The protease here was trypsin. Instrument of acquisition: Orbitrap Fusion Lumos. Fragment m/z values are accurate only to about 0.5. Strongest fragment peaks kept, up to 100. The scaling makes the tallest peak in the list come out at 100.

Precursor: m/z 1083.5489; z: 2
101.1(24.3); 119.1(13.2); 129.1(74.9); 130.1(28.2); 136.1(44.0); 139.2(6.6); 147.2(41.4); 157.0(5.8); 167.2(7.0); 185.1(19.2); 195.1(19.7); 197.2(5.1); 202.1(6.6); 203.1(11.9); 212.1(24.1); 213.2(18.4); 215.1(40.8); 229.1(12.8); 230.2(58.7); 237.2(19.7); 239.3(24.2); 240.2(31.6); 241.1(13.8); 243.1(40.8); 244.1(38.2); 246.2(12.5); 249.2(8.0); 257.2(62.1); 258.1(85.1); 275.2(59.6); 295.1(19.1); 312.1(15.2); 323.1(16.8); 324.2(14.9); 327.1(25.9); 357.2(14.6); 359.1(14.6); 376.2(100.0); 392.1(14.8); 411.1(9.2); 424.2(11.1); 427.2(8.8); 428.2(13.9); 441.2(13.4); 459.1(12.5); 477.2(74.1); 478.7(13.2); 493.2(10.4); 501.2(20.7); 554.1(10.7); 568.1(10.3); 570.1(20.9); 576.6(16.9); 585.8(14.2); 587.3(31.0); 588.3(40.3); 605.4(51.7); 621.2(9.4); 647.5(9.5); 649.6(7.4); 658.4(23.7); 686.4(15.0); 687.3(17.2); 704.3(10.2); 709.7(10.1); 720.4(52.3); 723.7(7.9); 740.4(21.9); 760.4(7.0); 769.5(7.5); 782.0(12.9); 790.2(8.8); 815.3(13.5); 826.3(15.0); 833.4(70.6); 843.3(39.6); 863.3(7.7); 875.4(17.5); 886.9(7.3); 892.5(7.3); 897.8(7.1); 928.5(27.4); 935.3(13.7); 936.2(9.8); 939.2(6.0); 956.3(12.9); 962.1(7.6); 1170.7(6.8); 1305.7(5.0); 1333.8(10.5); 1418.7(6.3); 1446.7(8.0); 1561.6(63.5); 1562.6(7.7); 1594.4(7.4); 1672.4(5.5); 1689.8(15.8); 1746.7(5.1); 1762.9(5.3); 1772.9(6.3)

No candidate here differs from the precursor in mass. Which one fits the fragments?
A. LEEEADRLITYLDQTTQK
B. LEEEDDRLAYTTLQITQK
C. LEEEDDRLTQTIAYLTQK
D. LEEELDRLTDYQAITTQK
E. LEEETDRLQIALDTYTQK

LEEEADRLITYLDQTTQK, candidate A. Compare the matched b and y ions: 23 for A, 9 for B, 10 for C, 10 for D and 11 for E.

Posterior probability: 99%
Peak labels: 147.2 [y1], 275.2 [y2], 376.2 [y3], 477.2 [y4], 605.4 [y5], 720.4 [y6], 833.4 [y7], 740.4 [y12++], 897.8 [y15++], 243.1 [b2], 501.2 [b4], 687.3 [b6], 843.3 [b7], 956.3 [b8], 1170.7 [b10], 585.8 [b10++], 1333.8 [b11], 1446.7 [b12], 1561.6 [b13], 1689.8 [b14], 129.1 [y1-H2O], 257.2 [y2-H2O], 258.1 [y2-NH3], 359.1 [y3-NH3], 587.3 [y5-H2O], 588.3 [y5-NH3], 554.1 [b5-H2O], 826.3 [b7-NH3], 939.2 [b8-NH3], 1772.9 [b15-H2O], 215.1 [a2], 928.5 [a8], 1418.7 [a12], 1762.9 [a15], 815.3 [a7 or y7-H2O], 136.1 [Imm-Y], 1562.6 [b13 isotope]